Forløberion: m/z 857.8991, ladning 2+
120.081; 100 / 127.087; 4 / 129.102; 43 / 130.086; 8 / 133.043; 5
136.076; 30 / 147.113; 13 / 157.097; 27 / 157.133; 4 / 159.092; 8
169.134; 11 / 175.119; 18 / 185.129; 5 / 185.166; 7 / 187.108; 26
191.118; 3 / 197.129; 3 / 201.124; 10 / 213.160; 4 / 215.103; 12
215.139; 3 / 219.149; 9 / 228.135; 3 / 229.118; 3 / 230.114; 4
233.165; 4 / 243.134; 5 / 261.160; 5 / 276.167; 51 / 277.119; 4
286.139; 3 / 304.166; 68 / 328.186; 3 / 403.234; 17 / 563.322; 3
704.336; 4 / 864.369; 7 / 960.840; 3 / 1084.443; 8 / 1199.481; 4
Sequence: [Carbamyl]-LFVLDGYC[Carbamidomethyl]GANADTR
Certainty: fairly confident, 90%
Other contenders: n/a
Modified residues: carbamylation on the N-terminus and carbamidomethylation on C8
Monoisotopic mass: 1713.7781 Da
Precursor mass error: +3.3 ppm
Matched intensity: 75%
Bond coverage: 9 of 14
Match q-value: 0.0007
Neutral mass: 1713.784 Da
Residues the ladder does not order: G6-Y7, G9-D13
Matched peaks:
immonium F	120.08
a_1	129.10
immonium C(cam)	133.04
immonium Y	136.08
b_1	157.10
y_1	175.12
int(VL-CO)	185.17
int(LD-CO)	201.12
int(VL)	213.16
int(LD)	229.12
y_2	276.17
int(LDG)	286.14
b_2	304.17
int(VLD)	328.19
b_3	403.23
y_7	704.34
y_8	864.37
y_10	1084.44
y_11	1199.48

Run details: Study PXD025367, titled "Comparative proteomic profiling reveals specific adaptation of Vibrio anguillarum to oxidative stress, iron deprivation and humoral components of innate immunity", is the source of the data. Organism(s): Vibrio anguillarum. The study examines how the fish pathogen Vibrio anguillarum adapts its proteome to conditions mimicking vibriosis: growth phase, oxidative stress, iron limitation and exposure to salmon serum (complement). Cell pellets and secretomes were profiled by label-free proteomics. Protease: trypsin. Instrument: Q Exactive (fragmentation by HCD).